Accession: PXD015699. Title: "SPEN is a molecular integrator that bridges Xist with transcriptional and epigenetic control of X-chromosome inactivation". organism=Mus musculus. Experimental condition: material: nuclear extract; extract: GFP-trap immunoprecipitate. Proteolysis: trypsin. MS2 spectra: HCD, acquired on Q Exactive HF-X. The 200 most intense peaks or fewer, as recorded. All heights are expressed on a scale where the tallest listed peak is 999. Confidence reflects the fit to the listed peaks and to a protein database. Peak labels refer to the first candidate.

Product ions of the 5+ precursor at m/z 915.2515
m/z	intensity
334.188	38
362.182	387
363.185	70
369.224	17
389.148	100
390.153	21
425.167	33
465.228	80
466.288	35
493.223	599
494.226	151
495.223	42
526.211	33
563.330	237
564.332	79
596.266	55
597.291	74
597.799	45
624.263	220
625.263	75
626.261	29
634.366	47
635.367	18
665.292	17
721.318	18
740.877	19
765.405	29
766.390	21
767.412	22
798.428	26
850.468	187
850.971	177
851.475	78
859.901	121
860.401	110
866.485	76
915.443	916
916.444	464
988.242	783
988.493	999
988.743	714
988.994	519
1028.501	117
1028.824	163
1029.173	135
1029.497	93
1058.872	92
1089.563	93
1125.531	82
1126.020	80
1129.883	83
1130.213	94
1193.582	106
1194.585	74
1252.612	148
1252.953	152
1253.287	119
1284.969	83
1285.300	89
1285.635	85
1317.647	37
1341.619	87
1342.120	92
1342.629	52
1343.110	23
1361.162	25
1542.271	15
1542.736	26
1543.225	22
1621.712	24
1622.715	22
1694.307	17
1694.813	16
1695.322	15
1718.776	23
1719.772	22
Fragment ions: 334.188: a3, 362.182: b3, 363.185: b3+i, 369.224: y3, 465.228: a4, 493.223: b4, 494.226: b4+i, 495.223: int. HEDI, 563.330: y5, 564.332: y5+i, 596.266: a5, 624.263: b5, 625.263: b5+i, 626.261: b5+2i, 634.366: y6, 635.367: y6+i, 721.318: b6, 765.405: y7, 850.468: y16^2, 850.971: y16^2+i, 851.475: y16^2+2i, 1028.501: y27^3, 1089.563: y20^2, 1125.531: b19-NH3^2
Candidate: (-17.03)-QHIMMPPPPLQHVPHEHYNQPHEDIRAPPAELSMAPPPPR, probability 90%
Modified residues: cyclisation to pyroglutamate on the N-terminus | Cleavages seen: 11 of 39 | Protein match: E3 ubiquitin-protein ligase Hakai (Cbll1, Q9JIY2) | Location: 236-275 | Residues the ladder does not order: Q1-I3, P7-V13, P14-Q20, P21-D24, I25-S33, P38-R40